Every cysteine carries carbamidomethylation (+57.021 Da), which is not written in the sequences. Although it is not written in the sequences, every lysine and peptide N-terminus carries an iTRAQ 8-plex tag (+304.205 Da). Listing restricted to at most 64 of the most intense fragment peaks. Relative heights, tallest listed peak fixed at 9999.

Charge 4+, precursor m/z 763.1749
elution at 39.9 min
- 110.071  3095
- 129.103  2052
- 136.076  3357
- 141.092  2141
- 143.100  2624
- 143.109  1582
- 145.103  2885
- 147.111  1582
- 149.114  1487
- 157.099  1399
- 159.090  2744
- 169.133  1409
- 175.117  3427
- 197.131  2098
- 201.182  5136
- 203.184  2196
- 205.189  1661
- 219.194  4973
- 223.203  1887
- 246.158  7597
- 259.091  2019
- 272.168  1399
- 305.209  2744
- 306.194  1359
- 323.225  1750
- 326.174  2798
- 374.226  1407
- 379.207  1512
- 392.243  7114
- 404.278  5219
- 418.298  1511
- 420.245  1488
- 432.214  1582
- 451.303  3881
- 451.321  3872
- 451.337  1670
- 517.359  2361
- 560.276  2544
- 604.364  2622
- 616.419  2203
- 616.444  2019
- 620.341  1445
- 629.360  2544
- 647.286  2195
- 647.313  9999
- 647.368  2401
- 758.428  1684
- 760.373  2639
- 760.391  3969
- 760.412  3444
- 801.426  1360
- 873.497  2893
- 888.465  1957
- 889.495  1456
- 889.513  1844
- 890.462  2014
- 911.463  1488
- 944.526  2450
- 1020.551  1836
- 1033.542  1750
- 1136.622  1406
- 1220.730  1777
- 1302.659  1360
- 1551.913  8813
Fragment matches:
y1 +R: 175.117
y2 +A: 246.158
y4 +AD: 432.214
y5 +Q: 560.276
y6 +S: 647.313
y7 +L: 760.391
y9 +AI: 944.526
y13: 1302.659
b1 +S: 392.243
b4 +PAS: 647.368
b6 +IE: 889.495
b7 +M: 1020.551
b9 +VK: 1551.913
y19-H2O(2+): 1136.622
b4-H2O: 629.360
PVE internal: 326.174
Proposed peptides:
- SPASIEMVKPVEAASAILSQADAR | high
Chemical formula: C118[13C]14H225N35[15N]2O42S | Explained intensity: 36% | Cleavages seen: 13 of 23 | Protein's organism: Felis catus | Observed mass: 3048.670 Da | Order taken from the database: P2-S4, I5-E6, V8-K9, P10-V11, E12-S15, A16-I17, A21-D22

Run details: The biological material was derived from Felis catus. Proteins were cut into peptides with trypsin. Run on TripleTOF 5600.